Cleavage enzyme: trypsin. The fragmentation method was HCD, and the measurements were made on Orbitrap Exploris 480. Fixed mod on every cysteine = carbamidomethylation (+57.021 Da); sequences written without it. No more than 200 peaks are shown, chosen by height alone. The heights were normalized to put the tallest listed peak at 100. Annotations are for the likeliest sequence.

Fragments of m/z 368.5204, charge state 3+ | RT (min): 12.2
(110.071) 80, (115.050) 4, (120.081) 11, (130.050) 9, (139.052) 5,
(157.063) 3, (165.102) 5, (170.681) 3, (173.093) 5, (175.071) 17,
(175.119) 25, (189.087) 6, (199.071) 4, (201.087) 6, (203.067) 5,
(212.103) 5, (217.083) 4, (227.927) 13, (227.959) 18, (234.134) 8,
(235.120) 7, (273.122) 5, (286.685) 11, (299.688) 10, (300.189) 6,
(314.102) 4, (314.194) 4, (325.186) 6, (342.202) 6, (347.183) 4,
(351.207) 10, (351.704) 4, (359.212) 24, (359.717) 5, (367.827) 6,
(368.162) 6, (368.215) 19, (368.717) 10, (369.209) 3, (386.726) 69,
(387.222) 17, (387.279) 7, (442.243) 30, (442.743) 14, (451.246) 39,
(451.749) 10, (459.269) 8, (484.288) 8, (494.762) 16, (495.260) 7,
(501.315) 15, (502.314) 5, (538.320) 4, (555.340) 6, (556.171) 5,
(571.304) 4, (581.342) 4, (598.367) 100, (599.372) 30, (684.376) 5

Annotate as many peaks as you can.
y1 +R = 175.119; y4++ +LQR = 286.685; y5++ +E = 351.207; y6++ +A = 386.726; y7++ +E = 451.246; y8++ +S = 494.762; b2 +DS = 203.067; y2-NH3 = 314.194; y4-NH3 = 555.340; y5-NH3 = 684.376; y5-H2O++ = 342.202; y7-H2O++ = 442.243; b3-H2O = 314.102; a2 = 175.071; y7-H2O++ iso1 = 442.743; y7++ iso1 = 451.749; y8++ iso1 = 495.260

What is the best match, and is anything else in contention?
DSEAELQRR - 99%